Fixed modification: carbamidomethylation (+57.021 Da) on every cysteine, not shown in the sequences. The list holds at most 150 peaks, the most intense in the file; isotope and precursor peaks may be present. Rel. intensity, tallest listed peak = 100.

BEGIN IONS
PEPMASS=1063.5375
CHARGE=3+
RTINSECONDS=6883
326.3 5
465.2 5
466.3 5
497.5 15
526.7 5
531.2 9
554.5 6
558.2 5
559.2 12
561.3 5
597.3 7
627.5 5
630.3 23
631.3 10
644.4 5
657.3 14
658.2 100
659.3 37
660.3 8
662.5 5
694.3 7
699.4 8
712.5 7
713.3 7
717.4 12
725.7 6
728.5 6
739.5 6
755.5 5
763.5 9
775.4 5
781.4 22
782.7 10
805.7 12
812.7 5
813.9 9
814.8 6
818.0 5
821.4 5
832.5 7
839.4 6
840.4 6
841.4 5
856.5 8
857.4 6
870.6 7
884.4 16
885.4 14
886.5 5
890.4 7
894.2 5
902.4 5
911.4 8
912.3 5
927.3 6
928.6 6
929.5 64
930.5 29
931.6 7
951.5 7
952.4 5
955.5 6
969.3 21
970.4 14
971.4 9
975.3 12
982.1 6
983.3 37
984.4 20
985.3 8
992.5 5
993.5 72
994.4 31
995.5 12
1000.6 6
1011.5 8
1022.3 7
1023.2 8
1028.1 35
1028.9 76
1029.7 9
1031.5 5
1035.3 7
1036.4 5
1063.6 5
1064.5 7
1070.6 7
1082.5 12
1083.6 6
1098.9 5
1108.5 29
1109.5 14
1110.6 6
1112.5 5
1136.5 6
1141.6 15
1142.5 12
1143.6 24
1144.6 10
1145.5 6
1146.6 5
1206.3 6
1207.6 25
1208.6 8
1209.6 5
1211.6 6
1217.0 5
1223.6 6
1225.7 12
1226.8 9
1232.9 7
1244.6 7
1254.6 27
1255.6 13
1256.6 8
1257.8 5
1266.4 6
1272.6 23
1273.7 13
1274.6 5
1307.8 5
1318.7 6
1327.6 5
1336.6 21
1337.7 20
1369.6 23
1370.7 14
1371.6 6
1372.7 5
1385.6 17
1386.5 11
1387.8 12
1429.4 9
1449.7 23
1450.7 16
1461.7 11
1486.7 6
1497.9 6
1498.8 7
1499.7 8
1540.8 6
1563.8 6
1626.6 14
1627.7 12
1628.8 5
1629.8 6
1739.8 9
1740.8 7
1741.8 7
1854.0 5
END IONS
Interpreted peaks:
mz,ion
781.4,y6
993.5,y8 +PD
497.5,y8++
1108.5,y9 +D
1207.6,y10 +V
1336.6,y11 +E
1449.7,y12 +I
559.2,b4
658.2,b5 +V
884.4,b7 +PE
983.3,b8 +V
1070.6,b9 +S
1141.6,b10 +A
1254.6,b11 +L
1369.6,b12 +D
1626.6,b14 +QE
813.9,b14++
1739.8,b15 +I
870.6,b15++
1387.8,b24++
1318.7,y11-H2O
531.2,a4
630.3,a5
659.3,b5 13C
984.4,b8 13C
994.4,y8 13C
1109.5,y9 13C
1142.5,b10 13C
1208.6,y10 13C
1255.6,b11 13C
1337.7,y11 13C
1370.7,b12 13C
1450.7,y12 13C
1627.7,b14 13C
1740.8,b15 13C
Peptide: R[+10.0083]DNYVPEVSALDQEIIEVDPDTK[+8.0142]EM[+15.9949]LK[+8.0142] - 0.99
Mods: a heavy SILAC label on R1, a heavy SILAC label on K23, oxidation on M25 and a heavy SILAC label on K27
Chemical formula: C118[13C]18H220N26[15N]8O50S
Calculated monoisotopic mass: 3187.5805 Da
Share of listed intensity explained: 42%
Bond coverage: 16 of 26
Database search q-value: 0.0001
Protein: Small ribosomal subunit protein eS17 (RPS17, P08708)
Residues: 81-107

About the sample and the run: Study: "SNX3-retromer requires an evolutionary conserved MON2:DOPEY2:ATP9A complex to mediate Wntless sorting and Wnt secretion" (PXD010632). The sample was prepared from Homo sapiens. Recorded for this sample: strain: RPE-1; material: cell lysate; extract: GFP nanotrap immunoprecipitation; silac channels: GFP (light), GFP-SNX3 (medium), GFP-SNX12 (heavy). Peptides were generated by digestion with trypsin. The peptide ions were fragmented by CID; the mass spectrometer was LTQ Orbitrap Velos. Fragments were measured at unit resolution, so match them within 0.5 m/z.